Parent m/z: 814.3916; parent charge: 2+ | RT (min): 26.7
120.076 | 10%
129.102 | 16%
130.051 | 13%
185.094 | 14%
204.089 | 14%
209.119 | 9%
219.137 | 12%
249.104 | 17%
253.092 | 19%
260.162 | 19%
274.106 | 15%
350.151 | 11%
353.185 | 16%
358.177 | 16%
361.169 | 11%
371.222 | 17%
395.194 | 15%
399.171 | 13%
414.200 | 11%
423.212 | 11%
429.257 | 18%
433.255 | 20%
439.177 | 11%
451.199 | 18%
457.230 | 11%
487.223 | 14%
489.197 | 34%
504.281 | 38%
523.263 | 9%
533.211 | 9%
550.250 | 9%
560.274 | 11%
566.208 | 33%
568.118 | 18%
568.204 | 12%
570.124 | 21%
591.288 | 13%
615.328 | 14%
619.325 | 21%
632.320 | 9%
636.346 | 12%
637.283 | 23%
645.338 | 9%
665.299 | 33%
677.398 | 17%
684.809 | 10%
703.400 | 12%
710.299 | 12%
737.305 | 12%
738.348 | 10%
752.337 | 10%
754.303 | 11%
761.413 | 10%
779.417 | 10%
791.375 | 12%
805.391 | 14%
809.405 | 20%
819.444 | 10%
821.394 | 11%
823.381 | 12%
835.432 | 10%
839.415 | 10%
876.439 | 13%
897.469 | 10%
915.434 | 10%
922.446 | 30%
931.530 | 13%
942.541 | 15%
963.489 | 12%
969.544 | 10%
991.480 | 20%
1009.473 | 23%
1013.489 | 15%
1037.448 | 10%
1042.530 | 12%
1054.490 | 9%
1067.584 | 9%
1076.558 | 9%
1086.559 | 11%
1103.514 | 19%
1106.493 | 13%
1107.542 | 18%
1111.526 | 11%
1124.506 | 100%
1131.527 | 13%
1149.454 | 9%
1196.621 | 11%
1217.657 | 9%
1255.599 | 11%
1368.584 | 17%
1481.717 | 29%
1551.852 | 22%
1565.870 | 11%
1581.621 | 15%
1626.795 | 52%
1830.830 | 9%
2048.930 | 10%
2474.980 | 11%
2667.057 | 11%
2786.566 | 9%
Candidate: SPEHDVSGISDPFLQ, 99%
PTMs: none | Elemental formula: C71H106N18O26 | Theoretical neutral mass: 1626.7526 Da | Share of listed intensity explained: 32% | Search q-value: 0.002 | Taxon: Homo sapiens | Observed mass: 1626.769 Da | Order not shown by the fragments: S1-P2, E3-H4, P12-F13
Ion assignments: b11 (1124.506) | y4 (504.281) | b5 (566.208) | b6 (665.299) | b9 (922.446) | b14 (1481.717) | b10 (1009.473) | y5 (619.325) | b10-H2O (991.480) | y2 (260.162) | b4 (451.199) | b13 (1368.584) | b2 (185.094) | p-H2O²⁺ (805.391) | b11-H2O (1106.493) | y1-NH3 (130.051) | y8 (876.439) | y9 (963.489) | b7 (752.337) | y7 (819.444) | b13²⁺ (684.809)

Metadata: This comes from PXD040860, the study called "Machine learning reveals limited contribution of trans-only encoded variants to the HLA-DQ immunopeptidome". Taxon: Homo sapiens. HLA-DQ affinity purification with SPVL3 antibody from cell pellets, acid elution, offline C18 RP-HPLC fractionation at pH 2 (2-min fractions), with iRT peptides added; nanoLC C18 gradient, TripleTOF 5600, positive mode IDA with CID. Conditions of this sample: run type: fraction series; strain: IHW09063; material: HLA-homozygous B lymphoblastoid cells; medium: RPMI with 15% fetal bovine serum and sodium pyruvate; extract: HLA-DQ-bound peptides (SPVL3 antibody affinity eluate); fraction: RP-HPLC fraction 22. The peptides were not produced by a protease digestion step. Instrument for these spectra: TripleTOF 5600.